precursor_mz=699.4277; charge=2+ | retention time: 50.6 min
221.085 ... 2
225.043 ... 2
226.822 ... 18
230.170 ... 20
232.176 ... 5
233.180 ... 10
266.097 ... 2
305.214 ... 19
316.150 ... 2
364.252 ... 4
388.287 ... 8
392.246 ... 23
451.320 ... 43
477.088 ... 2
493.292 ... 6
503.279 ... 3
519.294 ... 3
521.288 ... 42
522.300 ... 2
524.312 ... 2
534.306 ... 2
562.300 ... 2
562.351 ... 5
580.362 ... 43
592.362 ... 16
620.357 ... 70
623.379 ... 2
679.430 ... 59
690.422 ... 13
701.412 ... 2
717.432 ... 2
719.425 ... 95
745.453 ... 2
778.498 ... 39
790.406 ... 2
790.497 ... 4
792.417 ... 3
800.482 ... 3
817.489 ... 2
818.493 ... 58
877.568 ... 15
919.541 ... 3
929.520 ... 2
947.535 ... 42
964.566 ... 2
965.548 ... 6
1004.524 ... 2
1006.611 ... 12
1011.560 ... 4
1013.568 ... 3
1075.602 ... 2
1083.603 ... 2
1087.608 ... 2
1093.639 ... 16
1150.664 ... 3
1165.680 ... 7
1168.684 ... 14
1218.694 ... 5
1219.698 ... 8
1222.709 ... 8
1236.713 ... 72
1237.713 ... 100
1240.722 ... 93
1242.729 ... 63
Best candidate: (+304.21)-SEVVVEK(+304.21)
Probability correct: 99%
PTMs: a TMTpro tag on the N-terminus and a TMTpro tag on K7 | Precursor mass error: -1.0 ppm | Backbone bonds with an ion: 6 of 6 | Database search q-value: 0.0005 | From protein: Lipoprotein (Bd2032, Q6MLH8) | Species: Bdellovibrio bacteriovorus | Order not fixed by the main ion series: none
Peaks accounted for: intact tag at 305.214 | a1 at 364.252 | b1 at 392.246 | y1 at 451.320 | a2 at 493.292 | b2-H2O at 503.279 | b2 at 521.288 | y2-H2O at 562.351 | y2 at 580.362 | a3 at 592.362 | b3 at 620.357 | y3 at 679.430 | prec-H2O++ at 690.422 | b4-H2O at 701.412 | b4 at 719.425 | y4 at 778.498 | a5 at 790.497 | b5-H2O at 800.482 | b5 at 818.493 | y5 at 877.568 | a6 at 919.541 | b6-H2O at 929.520 | b6 at 947.535 | y6 at 1006.611

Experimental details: Sample from Bdellovibrio bacteriovorus HD100. Sample conditions: strain: HD100 and K-12 MG1655; material: cell pellet; genotype: wild type; medium: Ca/HEPES buffer. The protease here was trypsin. Spectrometer: Orbitrap Fusion Lumos.